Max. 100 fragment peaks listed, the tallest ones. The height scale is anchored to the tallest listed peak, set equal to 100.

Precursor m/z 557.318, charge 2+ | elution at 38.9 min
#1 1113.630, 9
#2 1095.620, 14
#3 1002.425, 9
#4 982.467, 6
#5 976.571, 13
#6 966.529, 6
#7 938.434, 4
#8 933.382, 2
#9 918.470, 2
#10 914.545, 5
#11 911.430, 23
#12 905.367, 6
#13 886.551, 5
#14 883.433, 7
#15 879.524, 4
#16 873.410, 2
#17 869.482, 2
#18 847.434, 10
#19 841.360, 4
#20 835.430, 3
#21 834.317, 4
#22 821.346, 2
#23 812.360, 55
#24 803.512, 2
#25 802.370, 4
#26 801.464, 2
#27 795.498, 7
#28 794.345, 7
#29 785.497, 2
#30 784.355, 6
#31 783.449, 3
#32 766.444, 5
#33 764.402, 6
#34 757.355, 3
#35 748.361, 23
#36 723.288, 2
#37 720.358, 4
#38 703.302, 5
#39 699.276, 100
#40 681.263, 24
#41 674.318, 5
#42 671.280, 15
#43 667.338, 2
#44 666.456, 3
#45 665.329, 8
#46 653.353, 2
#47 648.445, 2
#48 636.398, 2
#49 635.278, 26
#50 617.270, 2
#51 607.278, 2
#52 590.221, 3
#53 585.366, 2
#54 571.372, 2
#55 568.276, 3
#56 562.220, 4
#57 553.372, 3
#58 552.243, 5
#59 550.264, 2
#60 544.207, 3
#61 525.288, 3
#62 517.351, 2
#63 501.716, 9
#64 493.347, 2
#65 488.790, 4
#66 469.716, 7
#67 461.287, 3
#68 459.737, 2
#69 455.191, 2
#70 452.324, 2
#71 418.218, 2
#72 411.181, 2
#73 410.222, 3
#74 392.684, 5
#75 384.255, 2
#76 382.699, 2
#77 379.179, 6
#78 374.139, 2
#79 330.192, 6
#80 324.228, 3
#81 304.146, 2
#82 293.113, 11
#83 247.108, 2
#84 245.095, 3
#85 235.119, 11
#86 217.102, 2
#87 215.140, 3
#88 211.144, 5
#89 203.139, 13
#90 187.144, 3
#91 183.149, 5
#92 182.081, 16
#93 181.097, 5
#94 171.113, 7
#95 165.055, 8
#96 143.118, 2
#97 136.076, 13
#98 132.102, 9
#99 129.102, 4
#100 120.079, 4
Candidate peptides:
1) HPLLKTLEY (90%)
PTMs: none; Theoretical neutral mass: 1112.6230 Da; Explained intensity: 15%; Bonds covered: 5 of 8; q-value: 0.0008; Neutral mass: 1112.621 Da
Assigned peaks: 182.081 = y1+, 136.076 = immonium Y, 976.571 = y8+, 293.113 = y2-H2O+, 235.119 = b2+, 1113.630 = precursor+, 330.192 = b3-H2O+, 914.545 = b8-H2O+, 879.524 = y7+, 488.790 = y8++, 461.287 = b4+, 803.512 = b7+, 785.497 = b7-H2O+, 653.353 = y5+, 571.372 = b5-H2O+
Further peaks fit a co-eluting peptide: M(+15.99)PETSHIVAL, charge 2, m/z 557.29; its peaks: 132.102 = y1+, 203.139 = y2+, 245.095 = b2+, 374.139 = b3+, 562.220 = b5+, 699.276 = b6+, 812.360 = b7+, 911.430 = b8+, 966.529 = y9+, 982.467 = b9+

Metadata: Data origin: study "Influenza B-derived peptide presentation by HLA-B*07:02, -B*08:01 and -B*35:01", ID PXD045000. The sample material stems from Homo sapiens. Experimental condition: strain: C1R.B*35:01; material: B-lymphoblastoid cells; genotype: transfected with HLA-B*35:01; treatment: uninfected; extract: HLA class I peptides immunopurified with W6/32 antibody; fraction: pool 9. The peptides were analyzed without enzymatic digestion. Source instrument: Q Exactive.